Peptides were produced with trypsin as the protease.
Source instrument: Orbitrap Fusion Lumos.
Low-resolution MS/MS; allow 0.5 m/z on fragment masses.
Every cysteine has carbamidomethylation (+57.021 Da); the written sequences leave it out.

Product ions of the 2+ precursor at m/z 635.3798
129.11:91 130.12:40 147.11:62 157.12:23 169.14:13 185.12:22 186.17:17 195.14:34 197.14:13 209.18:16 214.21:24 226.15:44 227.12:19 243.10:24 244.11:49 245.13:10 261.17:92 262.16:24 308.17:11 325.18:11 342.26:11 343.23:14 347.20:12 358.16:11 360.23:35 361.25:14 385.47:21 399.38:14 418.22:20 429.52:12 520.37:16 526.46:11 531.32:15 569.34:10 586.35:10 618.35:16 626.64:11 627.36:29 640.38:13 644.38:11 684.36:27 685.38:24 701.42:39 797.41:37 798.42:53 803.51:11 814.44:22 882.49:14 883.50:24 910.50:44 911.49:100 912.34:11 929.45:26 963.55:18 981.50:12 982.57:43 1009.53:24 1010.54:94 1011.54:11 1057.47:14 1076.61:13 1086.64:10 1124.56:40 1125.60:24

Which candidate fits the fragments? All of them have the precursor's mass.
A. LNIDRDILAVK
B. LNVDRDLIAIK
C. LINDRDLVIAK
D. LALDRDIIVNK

Select D (LALDRDIIVNK).

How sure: 0.99
Matched peaks: y2 = 261.17; y1-18 = 129.11; y1 = 147.11; y2-17 = 244.11; b8 = 910.50; y6 = 701.42; b7 = 797.41; y3 = 360.23; b6 = 684.36; y2-18 = 243.10; b9 = 1009.53; a2 = 157.12; b2 = 185.12; y3-17 = 343.23; a8 = 882.49; b7^2 = 399.38; y7^2 = 429.52; p-18^2 = 626.64; y3-18 or y6-18^2 = 342.26; b5 = 569.34; y5 = 586.35